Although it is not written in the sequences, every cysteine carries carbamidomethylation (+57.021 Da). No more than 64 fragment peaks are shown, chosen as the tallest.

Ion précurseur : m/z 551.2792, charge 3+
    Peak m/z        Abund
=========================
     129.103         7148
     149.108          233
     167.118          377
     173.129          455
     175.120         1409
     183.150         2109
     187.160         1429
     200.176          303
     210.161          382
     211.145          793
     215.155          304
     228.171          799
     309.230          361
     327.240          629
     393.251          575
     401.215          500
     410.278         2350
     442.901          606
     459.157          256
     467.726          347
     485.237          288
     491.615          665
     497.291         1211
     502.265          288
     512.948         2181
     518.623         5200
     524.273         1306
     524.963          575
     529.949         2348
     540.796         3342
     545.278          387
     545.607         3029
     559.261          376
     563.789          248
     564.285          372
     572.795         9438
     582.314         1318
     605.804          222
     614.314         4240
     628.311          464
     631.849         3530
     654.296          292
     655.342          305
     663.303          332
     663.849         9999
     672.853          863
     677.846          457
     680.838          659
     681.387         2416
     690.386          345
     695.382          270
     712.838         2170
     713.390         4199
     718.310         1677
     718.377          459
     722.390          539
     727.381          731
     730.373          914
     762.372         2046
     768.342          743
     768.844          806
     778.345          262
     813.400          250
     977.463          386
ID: KVVT[Phospho]PLREM[Oxidation]TPER
Confidence: 0.99
Monoisotopic mass: 1650.8164 Da
Explained intensity: 59%
Bonds covered: 10 of 12
Protein: Putative clathrin assembly protein At2g25430 (At2g25430, Q8LF20)
Stretches of unproven order: E8-M9, P11-E12
Explained peaks: 175.120 is y1, 200.176 is a2, 210.161 is b2-H2O, 211.145 is b2-NH3, 228.171 is b2, 309.230 is b3-H2O, 327.240 is b3, 401.215 is y3, 410.278 is b4-H3PO4, 467.726 is y7 2+, 485.237 is y4-NH3, 502.265 is y4, 518.623 is precursor-H3PO4 3+, 524.273 is y8 2+, 529.949 is precursor-CH4SO 3+, 540.796 is y9-CH4SO 2+, 545.278 is precursor-H2O 3+, 545.607 is precursor-NH3 3+, 563.789 is y9-H2O 2+, 564.285 is y9-NH3 2+, 572.795 is y9 2+, 614.314 is y10-H3PO4 2+, 654.296 is y10-H2O 2+, 663.303 is y10 2+, 663.849 is y11-H3PO4 2+, 680.838 is y11-CH4SO 2+, 712.838 is y11 2+, 730.373 is y12-CH4SO 2+, 762.372 is y12 2+, 778.345 is y6

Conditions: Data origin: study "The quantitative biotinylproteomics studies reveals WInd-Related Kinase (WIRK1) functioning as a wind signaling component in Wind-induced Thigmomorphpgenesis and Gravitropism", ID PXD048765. The origin of the sample is Arabidopsis thaliana. Recorded on Orbitrap Fusion Lumos.